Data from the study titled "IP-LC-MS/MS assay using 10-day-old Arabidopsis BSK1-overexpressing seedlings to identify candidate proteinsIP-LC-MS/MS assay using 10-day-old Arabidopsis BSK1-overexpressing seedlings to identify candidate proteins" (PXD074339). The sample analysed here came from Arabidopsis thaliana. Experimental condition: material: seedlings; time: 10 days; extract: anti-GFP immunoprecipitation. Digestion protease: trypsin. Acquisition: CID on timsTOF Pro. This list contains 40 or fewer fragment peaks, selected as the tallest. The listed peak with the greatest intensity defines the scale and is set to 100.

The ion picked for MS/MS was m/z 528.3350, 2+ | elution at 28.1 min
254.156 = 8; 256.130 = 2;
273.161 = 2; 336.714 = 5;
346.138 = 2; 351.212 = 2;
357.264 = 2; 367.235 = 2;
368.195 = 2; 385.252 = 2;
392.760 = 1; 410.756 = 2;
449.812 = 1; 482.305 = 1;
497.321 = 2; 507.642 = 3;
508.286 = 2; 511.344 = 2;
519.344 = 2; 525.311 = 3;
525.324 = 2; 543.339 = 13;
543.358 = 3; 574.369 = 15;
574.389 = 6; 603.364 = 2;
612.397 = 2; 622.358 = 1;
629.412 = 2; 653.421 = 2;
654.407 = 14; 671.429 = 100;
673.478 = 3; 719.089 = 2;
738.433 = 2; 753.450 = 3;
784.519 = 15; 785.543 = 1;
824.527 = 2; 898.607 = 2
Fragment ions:
254.16,b3-H2O
367.24,b4-H2O
385.25,b4
392.76,y7(2+)
482.31,b5
519.34,p-H2O(2+)
525.32,internal PGITR
574.37,y5
653.42,y6-H2O
654.41,y6-NH3
671.43,y6
753.45,b8
784.52,y7
Plausible peptides:
  GTILPGITRK: 0.90
Monoisotopic mass: 1054.6499 Da
Backbone bonds with an ion: 4 of 9
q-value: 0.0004
Precursor neutral mass: 1054.655 Da
Stretches of unproven order: G1-I3, G6-T8, R9-K10